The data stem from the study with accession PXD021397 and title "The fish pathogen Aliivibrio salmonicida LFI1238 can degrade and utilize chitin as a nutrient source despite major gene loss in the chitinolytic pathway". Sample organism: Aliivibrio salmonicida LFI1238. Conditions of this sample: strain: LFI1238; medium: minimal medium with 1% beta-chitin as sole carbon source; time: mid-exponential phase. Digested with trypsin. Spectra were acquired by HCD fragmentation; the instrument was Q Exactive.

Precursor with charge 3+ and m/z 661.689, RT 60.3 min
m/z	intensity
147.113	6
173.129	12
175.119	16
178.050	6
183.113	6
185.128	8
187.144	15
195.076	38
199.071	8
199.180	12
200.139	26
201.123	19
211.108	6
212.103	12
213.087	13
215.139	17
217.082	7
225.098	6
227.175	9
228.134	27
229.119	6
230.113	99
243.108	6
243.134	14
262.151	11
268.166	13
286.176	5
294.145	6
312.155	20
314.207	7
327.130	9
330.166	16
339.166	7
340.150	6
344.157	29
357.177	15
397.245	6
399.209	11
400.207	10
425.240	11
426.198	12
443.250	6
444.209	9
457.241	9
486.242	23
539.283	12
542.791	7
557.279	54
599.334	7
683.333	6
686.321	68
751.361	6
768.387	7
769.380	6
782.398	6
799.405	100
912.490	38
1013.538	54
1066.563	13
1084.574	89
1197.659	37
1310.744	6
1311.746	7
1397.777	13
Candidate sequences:
1. TQNLESLIATIIEASHSR, 99%
Formula: C84H143N25O30
Calculated monoisotopic mass: 1982.0433 Da
Matched intensity: 89%
Backbone bonds with an ion: 16 of 17
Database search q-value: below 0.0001
Stretches of unproven order: T1-Q2
Identified fragments: 175.119: y1+; 262.151: y2+; 399.209: y3+; 486.242: y4+; 557.279: y5+; 686.321: y6+; 799.405: y7+; 400.207: y7++; 912.490: y8+; 1013.538: y9+; 1084.574: y10+; 542.791: y10++; 1197.659: y11+; 599.334: y11++; 1310.744: y12+; 1397.777: y13+; 230.113: b2+; 344.157: b3+; 457.241: b4+; 1066.563: y10-H2O+; 212.103: b2-H2O+; 213.087: b2-NH3+; 327.130: b3-NH3+; 768.387: b7-H2O+; 769.380: b7-NH3+; 173.129: internal SL-CO; 183.113: internal SL-H2O; 185.128: internal IA; 187.144: internal TI-CO; 199.071: internal ES-H2O; 199.180: internal LI-CO; 200.139: internal NL-CO; 201.123: internal SL; 215.139: internal TI; 217.082: internal ES; 225.098: internal SH; 227.175: internal LI; 228.134: internal NL; 243.108: internal QN; 243.134: internal LE; 268.166: internal IAT-H2O; 286.176: internal IAT; 312.155: internal LES-H2O; 314.207: internal SLI; 330.166: internal LES; 339.166: internal NLE-H2O; 357.177: internal NLE; 443.250: internal LESL; 444.209: internal NLES; 1311.746: y12+ M+1